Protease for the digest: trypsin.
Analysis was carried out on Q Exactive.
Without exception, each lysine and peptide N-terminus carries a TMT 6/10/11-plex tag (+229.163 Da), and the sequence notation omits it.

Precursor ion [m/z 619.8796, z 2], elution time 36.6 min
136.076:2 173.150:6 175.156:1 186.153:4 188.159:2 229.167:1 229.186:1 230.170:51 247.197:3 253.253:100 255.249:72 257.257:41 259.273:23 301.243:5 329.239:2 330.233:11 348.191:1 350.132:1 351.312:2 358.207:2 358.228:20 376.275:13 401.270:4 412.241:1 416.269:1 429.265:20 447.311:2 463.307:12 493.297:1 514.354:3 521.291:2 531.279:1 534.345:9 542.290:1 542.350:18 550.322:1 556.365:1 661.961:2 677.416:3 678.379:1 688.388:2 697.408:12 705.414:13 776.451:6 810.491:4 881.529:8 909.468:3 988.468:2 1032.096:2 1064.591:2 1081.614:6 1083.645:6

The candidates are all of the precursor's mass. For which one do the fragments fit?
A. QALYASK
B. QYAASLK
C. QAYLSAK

A (QALYASK).

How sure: very high, 99%
Peaks accounted for: 136.076 Imm-Y; 230.170 tag ion; 330.233 a1; 348.191 internal ALY; 358.228 b1; 376.275 y1; 401.270 a2; 412.241 b2-NH3; 429.265 b2; 463.307 y2; 514.354 a3; 534.345 y3; 542.350 b3; 677.416 a4; 688.388 b4-NH3; 697.408 y4; 705.414 b4; 776.451 b5; 810.491 y5; 881.529 y6